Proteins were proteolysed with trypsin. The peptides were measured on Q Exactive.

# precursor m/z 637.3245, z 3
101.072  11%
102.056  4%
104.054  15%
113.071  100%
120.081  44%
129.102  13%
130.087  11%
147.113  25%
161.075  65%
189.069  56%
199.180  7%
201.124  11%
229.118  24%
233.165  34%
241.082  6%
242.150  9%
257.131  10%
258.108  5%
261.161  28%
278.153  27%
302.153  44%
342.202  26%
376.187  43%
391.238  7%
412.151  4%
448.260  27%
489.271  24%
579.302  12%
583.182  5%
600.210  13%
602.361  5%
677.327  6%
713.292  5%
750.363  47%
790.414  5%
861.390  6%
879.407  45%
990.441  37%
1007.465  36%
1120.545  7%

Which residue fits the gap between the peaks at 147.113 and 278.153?
Here the gap is 131.040, a match for methionine (M) with its residue mass of 131.040.

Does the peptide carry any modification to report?
Negative.

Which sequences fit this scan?
GMLFLDLIQEGNMGLMK, probability 0.99

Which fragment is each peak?
immonium Q at 101.072 | immonium E at 102.056 | immonium M at 104.054 | immonium F at 120.081 | y1-H2O at 129.102 | y1-NH3 at 130.087 | y1 at 147.113 | a2 at 161.075 | b2 at 189.069 | int(LD-CO) at 201.124 | int(LD) at 229.118 | int(LF-CO) at 233.165 | int(IQ) at 242.150 | int(QE) at 258.108 | int(LF) at 261.161 | y2 at 278.153 | b3 at 302.153 | int(LDL) at 342.202 | int(FLD) at 376.187 | y3 at 391.238 | y4 at 448.260 | int(LFLD) at 489.271 | y5 at 579.302 | b6 at 677.327 | y7 at 750.363 | b7 at 790.414 | y8-H2O at 861.390 | y8 at 879.407 | y9-NH3 at 990.441 | y9 at 1007.465 | y10 at 1120.545

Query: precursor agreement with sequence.
Against the calculated m/z of 637.3243, the error is +0.3 ppm.

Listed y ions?
y1, y2, y3, y4, y5, y7, y8, y9 and y10.

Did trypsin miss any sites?
No missed cleavages.

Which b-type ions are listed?
b2, b3, b6 and b7.